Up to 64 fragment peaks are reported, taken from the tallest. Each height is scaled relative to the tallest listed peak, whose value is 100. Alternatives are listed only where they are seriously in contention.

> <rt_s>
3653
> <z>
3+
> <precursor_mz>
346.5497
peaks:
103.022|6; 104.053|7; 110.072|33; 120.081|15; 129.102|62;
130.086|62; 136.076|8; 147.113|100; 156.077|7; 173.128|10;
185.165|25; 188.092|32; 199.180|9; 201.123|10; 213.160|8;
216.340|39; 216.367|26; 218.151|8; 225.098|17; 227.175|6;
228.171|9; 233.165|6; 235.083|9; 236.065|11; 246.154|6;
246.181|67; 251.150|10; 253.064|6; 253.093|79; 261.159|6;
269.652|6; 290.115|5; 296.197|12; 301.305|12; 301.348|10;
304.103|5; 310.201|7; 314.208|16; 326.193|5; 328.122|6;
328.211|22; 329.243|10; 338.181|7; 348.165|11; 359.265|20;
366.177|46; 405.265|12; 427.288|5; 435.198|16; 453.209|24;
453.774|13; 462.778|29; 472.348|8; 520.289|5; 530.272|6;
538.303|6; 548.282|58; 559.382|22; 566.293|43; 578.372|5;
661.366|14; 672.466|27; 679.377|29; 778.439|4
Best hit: IDHLSLIVK
Chance of being right: 0.99
Elemental formula: C48H84N12O13
Theoretical neutral mass: 1036.6281 Da
Cleavages seen: 8 of 8
Taxon: Mus musculus
Measured neutral mass: 1036.627 Da
Assignments:
mz,ion
110.072,immonium H
129.102,y1-18
130.086,y1-17
147.113,y1
185.165,int(IV-28)
199.180,int(LI-28)
201.123,a2
213.160,int(IV)
225.098,int(DH-28)
227.175,int(LI)
228.171,y2-18
246.181,y2
251.150,int(HL)
253.093,int(DH)
296.197,int(LSL-18)
314.208,int(LSL)
338.181,a3
348.165,b3-18
359.265,y3
366.177,b3
405.265,y7^2
427.288,int(LSLI)
453.209,int(DHLS)
453.774,y8-18^2
462.778,y8^2
472.348,y4
548.282,b5-18
559.382,y5
566.293,b5
661.366,b6-18
672.466,y6
679.377,b6

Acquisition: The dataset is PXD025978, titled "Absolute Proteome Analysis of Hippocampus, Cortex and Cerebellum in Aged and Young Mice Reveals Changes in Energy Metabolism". Species of origin: Mus musculus. The enzyme used for digestion was trypsin. Setup: Q Exactive HF, HCD.